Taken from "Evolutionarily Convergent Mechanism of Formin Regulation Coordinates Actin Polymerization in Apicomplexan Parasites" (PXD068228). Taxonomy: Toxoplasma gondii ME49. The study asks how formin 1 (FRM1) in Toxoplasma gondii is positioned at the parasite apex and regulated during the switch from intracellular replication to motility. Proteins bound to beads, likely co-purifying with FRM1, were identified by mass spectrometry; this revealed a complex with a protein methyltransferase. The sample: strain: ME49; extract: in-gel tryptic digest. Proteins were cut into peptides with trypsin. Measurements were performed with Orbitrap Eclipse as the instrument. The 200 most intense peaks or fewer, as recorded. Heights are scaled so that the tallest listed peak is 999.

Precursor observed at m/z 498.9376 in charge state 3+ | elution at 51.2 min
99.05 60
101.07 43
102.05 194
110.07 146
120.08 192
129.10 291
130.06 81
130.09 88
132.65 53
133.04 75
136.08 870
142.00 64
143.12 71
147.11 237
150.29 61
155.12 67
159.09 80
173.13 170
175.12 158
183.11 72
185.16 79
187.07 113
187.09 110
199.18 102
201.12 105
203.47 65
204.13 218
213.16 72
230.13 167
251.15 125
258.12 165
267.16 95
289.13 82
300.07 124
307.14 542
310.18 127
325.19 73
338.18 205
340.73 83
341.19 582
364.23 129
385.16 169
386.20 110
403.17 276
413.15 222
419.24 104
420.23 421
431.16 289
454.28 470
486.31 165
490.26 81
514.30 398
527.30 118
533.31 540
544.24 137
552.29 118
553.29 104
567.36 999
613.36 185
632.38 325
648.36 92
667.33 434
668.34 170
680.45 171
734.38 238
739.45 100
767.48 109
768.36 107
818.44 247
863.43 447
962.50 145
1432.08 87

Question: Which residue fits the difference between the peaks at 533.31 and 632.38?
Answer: The two peaks differ by 99.07; this matches valine (V), residue mass 99.07.

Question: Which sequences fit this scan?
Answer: KLGSGAYGEVLLC[Carbamidomethyl]K
Assignment confidence: 99%

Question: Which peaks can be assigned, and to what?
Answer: 147.11 (y1), 307.14 (y2), 420.23 (y3), 533.31 (y4), 267.16 (y4^2), 632.38 (y5), 818.44 (y7), 514.30 (b6), 734.38 (b8), 863.43 (b9), 962.50 (b10), 129.10 (y1-H2O), 130.09 (y1-NH3), 289.13 (y2-H2O), 102.05 (imm(E)), 133.04 (imm(C(cam))), 136.08 (imm(Y))

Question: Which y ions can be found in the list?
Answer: y1, y2, y3, y4, y5 and y7.

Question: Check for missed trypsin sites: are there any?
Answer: Yes, 1: after K1.

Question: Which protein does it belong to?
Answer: Calcium-dependent protein kinase 1 (CDPK3, A0A125YQG4), residues 81 to 94.

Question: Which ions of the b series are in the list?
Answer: b6, b8, b9 and b10.